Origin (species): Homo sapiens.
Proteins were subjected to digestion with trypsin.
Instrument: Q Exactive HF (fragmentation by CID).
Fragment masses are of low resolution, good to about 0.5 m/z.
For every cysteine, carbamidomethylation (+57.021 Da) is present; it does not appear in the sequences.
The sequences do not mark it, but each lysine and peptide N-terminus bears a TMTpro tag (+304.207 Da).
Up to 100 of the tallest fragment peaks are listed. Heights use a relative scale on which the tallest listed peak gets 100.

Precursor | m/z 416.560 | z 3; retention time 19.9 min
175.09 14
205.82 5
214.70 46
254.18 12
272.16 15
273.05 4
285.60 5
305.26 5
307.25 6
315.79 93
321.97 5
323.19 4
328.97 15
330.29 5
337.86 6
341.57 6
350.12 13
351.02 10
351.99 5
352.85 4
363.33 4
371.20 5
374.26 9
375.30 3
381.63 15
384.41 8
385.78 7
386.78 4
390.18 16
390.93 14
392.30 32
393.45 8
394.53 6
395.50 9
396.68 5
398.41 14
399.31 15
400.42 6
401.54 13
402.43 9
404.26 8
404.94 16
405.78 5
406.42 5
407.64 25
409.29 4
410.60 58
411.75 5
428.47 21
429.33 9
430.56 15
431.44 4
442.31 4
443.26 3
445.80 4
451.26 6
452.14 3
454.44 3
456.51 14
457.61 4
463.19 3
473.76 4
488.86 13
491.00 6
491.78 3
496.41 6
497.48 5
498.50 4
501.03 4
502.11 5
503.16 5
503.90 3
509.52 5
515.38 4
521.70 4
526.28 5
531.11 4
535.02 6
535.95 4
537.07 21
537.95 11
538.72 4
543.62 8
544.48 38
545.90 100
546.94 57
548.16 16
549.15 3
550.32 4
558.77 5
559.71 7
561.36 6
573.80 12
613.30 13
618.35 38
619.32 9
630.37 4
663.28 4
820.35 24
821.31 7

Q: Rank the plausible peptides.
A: SPESDRPR
ID confidence: confident

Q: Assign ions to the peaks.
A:
315.79 → y5(2+)
214.70 → y3(2+)
618.35 → b3
392.30 → b1
820.35 → b5
272.16 → y2
175.09 → y1
613.30 → y5-NH3
488.86 → b6(2+)
254.18 → y2-H2O or y6(3+)
619.32 → b3+i
393.45 → b1+i
821.31 → b5+i
630.37 → y5

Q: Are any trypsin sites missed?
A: It has none.

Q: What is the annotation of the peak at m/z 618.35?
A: m/z 618.35 is identified as b3, representing the first 3 residues (SPE), charge 1+.

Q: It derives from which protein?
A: RNA-binding protein 15 (RBM15, Q96T37), residues 656 to 663.

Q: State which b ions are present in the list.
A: b1, b3, b5 and b6.